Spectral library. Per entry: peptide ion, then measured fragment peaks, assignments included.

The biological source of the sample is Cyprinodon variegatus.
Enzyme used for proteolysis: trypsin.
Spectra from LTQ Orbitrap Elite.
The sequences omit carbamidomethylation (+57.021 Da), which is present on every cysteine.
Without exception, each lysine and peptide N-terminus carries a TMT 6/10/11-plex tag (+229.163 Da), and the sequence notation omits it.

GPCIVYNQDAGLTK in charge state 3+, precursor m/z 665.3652
110.071	943	?
136.076	368	imm(Y)
167.093	98	?
175.119	290	?
185.165	87	?
195.088	122	?
213.160	91	?
230.170	778	cleaved tag
242.150	126	?
248.181	97	?
251.248	672	?
255.249	967	?
255.261	598	?
257.256	431	?
257.268	341	?
259.262	230	?
259.275	260	?
266.126	62	?
287.192	66	b1
317.177	69	?
341.219	76	?
363.208	98	?
376.276	236	y1
401.272	88	?
416.252	106	?
429.089	170	?
433.152	76	?
459.312	113	y2-H2O
468.230	68	?
473.271	153	?
473.329	61	?
476.293	76	?
477.324	203	y2
490.252	62	?
516.281	95	a3
544.275	476	b3
547.194	105	?
564.220	96	?
587.350	65	?
613.367	67	?
629.364	355	a4
629.418	70	y4-H2O
647.428	127	y4
657.359	588	b4
663.289	135	?
685.351	524	?
718.468	64	y5
728.434	84	a5
742.372	918	?
756.426	413	b5
776.373	367	?
833.425	184	?
851.435	999	?
875.440	375	?
879.431	493	?
908.458	274	?
918.443	126	?
919.486	84	b6
936.453	982	?
988.524	162	?
1007.489	347	?
1059.557	80	?
1116.583	263	?
1329.846	230	?
How sure: very strong, 99%

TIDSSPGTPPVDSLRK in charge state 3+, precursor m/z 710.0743
136.076	48	?
155.082	80	int PG
169.134	41	?
173.150	75	?
175.119	62	?
186.153	52	?
228.134	44	?
230.170	694	cleaved tag
238.119	43	int PGT-H2O
253.242	853	?
255.249	999	?
255.261	614	?
256.130	47	int PGT
257.255	323	?
257.268	253	?
261.268	252	?
287.192	48	?
303.222	109	a1
312.156	54	int PVD
331.218	207	b1
361.211	48	?
375.235	57	?
376.276	163	y1
409.208	94	int PPVD
416.307	60	a2
429.089	212	?
444.302	70	b2
515.352	40	y2-NH3
559.329	349	b3
577.373	73	?
628.349	41	b4-H2O
646.358	187	b4
705.397	178	a5
715.380	79	b5-H2O
715.461	79	y4-NH3
732.398	45	?
732.493	552	y4
733.394	390	b5
742.426	44	?
783.436	52	?
830.493	103	y5-NH3
886.470	78	?
887.463	82	b7
968.545	53	?
970.501	53	b8-H2O
983.559	47	?
985.567	52	?
986.038	55	?
986.560	54	?
987.042	82	?
988.512	92	b8
1011.541	41	?
1026.617	150	y7-NH3
1038.553	52	?
1043.642	184	y7
1123.666	197	y8-NH3
1140.694	928	y8
1142.686	47	?
1264.615	52	?
1298.750	61	?
1395.802	308	?
1818.953	57	?
1909.803	43	?
2128.192	333	precursor
How sure: very strong, 99%

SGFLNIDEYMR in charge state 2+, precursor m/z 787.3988
100.961	78	?
101.234	80	?
101.974	68	?
108.280	76	?
115.005	74	?
116.071	73	?
116.347	81	?
119.173	71	?
120.975	75	?
121.934	98	?
122.461	88	?
123.176	83	?
136.076	291	imm(Y)
136.464	75	?
138.822	80	?
141.802	78	?
158.092	192	y1-NH3
158.859	78	?
166.163	103	?
169.921	80	?
171.240	86	?
175.119	492	y1
176.659	83	?
177.535	79	?
183.149	79	?
199.708	87	?
223.139	93	?
228.134	119	?
230.170	679	cleaved tag
241.558	87	?
251.248	663	?
253.242	731	?
255.248	999	?
255.261	566	?
257.255	287	?
257.268	346	?
260.675	122	?
261.269	279	?
266.910	101	?
284.573	88	?
289.133	261	y2-NH3
301.169	104	?
317.203	104	b1
357.627	124	?
374.224	203	b2
376.276	156	?
393.847	124	?
396.609	115	?
429.089	822	?
443.591	136	?
484.761	113	?
521.293	444	b3
598.263	392	y4
622.890	130	?
634.377	167	b4
668.640	189	?
693.830	130	?
748.415	379	b5
774.933	123	?
875.500	138	?
917.965	194	?
927.247	165	?
1285.900	267	?
1382.576	174	?
How sure: very strong, 99%